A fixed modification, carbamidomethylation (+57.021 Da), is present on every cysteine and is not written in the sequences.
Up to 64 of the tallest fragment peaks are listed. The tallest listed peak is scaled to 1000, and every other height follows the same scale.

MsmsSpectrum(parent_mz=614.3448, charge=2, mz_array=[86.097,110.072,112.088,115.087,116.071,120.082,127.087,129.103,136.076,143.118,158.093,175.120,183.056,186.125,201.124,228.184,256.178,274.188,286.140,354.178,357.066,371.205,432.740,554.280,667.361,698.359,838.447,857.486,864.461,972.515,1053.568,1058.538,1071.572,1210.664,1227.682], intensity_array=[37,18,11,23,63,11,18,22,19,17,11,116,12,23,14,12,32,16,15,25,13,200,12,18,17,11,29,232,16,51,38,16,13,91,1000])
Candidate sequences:
1. RVN(+0.98)GGLLVQDR (prob. 0.70)
Measured neutral mass: 1226.675 Da
Assigned peaks:
175.120 → y1+ +R
857.486 → y8+
972.515 → y9+ +N(+0.98)
256.178 → b2+ +RV
371.205 → b3+ +N(+0.98)
1053.568 → b10+
158.093 → y1-NH3+
354.178 → b3-NH3+
228.184 → a2+
1227.682 → p+
86.097 → imm. L/I
112.088 → imm. R-NH3

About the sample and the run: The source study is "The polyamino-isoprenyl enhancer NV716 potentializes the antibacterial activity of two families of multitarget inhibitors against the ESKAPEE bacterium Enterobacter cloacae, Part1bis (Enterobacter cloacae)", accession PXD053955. The sample under study is from Enterobacter cloacae. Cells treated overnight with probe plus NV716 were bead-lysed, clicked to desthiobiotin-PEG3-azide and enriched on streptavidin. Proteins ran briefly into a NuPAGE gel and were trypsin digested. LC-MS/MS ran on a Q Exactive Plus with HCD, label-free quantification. Sample conditions: strain: ATCC 23355; material: cell lysate; extract: streptavidin enrichment of click-labelled proteins. Peptides were generated by digestion with trypsin. Instrument = Q Exactive Plus. Multiply charged fragments may be listed at their singly charged m/z, since the data were charge-deconvoluted.